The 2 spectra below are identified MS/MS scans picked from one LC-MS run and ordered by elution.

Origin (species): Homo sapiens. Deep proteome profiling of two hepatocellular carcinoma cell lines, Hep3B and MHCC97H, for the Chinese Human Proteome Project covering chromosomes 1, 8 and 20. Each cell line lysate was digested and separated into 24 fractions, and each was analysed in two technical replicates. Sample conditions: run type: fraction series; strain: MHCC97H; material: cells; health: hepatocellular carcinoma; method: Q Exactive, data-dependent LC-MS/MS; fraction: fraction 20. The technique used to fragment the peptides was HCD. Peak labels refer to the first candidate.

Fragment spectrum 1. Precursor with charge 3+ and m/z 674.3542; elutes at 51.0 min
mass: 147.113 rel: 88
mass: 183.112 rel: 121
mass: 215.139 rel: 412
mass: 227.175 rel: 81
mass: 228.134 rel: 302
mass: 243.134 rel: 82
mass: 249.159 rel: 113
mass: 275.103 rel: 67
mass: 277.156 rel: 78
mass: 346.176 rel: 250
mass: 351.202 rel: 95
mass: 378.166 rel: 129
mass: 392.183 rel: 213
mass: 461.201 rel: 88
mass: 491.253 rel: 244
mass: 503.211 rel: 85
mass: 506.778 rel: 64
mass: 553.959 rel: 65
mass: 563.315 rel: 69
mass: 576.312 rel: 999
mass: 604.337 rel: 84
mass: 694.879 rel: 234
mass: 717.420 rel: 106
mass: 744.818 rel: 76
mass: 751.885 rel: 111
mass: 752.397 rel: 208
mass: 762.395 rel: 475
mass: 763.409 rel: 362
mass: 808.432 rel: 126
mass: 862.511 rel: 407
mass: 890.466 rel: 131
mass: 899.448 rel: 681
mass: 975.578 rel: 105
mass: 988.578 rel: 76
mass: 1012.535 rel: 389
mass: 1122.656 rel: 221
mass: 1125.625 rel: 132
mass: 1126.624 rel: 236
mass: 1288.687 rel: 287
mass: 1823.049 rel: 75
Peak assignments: 147.11 -> y_1, 215.14 -> a_2, 227.18 -> internal LI, 243.13 -> b_2, 277.16 -> y_2-17, 351.20 -> y_3, 378.17 -> internal DVY, 392.18 -> internal YLD, 491.25 -> internal YLDV, 506.78 -> y_8(2+), 563.32 -> y_9(2+), 576.31 -> y_5, 751.89 -> y_12(2+), 762.40 -> y_6, 808.43 -> y_13(2+), 899.45 -> y_7, 1012.54 -> y_8, 1125.63 -> y_9, 1288.69 -> y_10
Shortlist:
1. [Acetyl]-LSYLDVYLIHWPQGFK [99%]
Modifications: acetylation on the N-terminus | Precursor mass error: -2.5 ppm

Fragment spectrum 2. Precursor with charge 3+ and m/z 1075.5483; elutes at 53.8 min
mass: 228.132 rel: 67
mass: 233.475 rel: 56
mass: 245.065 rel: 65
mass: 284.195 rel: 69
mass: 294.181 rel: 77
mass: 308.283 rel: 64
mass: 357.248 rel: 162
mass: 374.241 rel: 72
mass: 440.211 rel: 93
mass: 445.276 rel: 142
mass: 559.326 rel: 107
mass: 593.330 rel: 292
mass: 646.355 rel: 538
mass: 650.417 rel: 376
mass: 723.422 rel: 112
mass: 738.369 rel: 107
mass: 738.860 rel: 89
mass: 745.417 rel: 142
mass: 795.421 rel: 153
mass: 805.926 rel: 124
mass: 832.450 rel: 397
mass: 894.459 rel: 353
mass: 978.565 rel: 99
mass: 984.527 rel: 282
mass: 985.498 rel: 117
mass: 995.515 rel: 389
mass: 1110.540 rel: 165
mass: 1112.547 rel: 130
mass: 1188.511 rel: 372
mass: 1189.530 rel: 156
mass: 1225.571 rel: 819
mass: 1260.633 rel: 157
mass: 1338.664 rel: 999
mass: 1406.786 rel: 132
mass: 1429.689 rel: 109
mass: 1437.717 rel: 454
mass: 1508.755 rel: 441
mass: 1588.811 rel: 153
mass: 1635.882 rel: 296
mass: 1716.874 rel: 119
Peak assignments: 228.13 -> internal NL, 284.20 -> internal AVL, 374.24 -> y_3, 445.28 -> y_4, 559.33 -> y_5, 646.36 -> y_6, 723.42 -> b_6, 738.37 -> b_12(2+), 745.42 -> y_7, 832.45 -> y_8, 894.46 -> b_15(2+), 995.52 -> y_9, 1110.54 -> y_10, 1225.57 -> y_11, 1260.63 -> b_10, 1338.66 -> y_12, 1437.72 -> y_13, 1508.76 -> y_14, 1588.81 -> b_13, 1716.87 -> b_14
Shortlist:
1. VLYPHLSTYWTNLQAVLDDYSVSNAQVK [99%]
Modifications: none | Precursor mass error: +1.3 ppm